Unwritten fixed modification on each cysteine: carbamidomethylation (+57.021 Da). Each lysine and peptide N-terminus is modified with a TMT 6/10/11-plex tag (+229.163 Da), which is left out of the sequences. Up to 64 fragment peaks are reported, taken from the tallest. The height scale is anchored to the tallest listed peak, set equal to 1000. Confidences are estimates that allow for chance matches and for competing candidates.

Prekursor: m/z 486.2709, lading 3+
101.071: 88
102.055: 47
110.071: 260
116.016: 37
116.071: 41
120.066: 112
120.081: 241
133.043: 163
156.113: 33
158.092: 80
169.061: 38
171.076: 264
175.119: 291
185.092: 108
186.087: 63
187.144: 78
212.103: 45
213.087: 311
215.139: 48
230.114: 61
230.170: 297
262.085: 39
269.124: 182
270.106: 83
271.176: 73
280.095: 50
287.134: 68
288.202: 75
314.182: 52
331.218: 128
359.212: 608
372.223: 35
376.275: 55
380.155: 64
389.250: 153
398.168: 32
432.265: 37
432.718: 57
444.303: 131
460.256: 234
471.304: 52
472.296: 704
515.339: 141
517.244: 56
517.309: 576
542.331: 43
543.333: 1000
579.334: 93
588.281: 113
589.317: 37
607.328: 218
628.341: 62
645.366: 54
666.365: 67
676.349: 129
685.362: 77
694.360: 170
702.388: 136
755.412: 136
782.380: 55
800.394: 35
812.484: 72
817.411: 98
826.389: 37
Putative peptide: ELAPDGQGATLR (almost certain)
Modifications: only the fixed ones
Precursor error: +1.7 ppm
Share of listed intensity explained: 65%
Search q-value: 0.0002
Neutral mass: 1455.791 Da
Termini: one end was not made by the enzyme
Order taken from the database: G8-A9
Peaks accounted for:
175.119	y1 +R
288.202	y2 +L
389.250	y3 +T
517.309	y5 +GA
645.366	y6 +Q
702.388	y7 +G
817.411	y8 +D
359.212	b1 +E
472.296	b2 +L
543.333	b3 +A
755.412	b5 +PD
158.092	y1-NH3
271.176	y2-NH3
372.223	y3-NH3
628.341	y6-NH3
314.182	y6-H2O^2
685.362	y7-NH3
800.394	y8-NH3
331.218	a1
444.303	a2
515.339	a3
185.092	int. PD-CO
186.087	int. GQ
187.144	int. TL-CO
212.103	int. GAT-H2O
213.087	int. PD
215.139	int. TL
230.114	int. GAT
270.106	int. PDG
398.168	int. PDGQ
101.071	imm Q
102.055	imm E
230.170	cleaved tag

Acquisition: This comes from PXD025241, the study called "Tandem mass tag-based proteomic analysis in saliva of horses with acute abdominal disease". Organism: Equus caballus. The study asks how the salivary proteome of horses changes with acute abdominal disease, to find possible biomarkers. Saliva from diseased horses and healthy horses was labelled with TMT 6-plex and run in multiplexed sets, each containing a pooled internal standard. Sample details: material: saliva; mixed conditions: acute abdominal disease and healthy horses with pooled internal standard. Digestion: trypsin. The instrument in this experiment was Q Exactive Plus.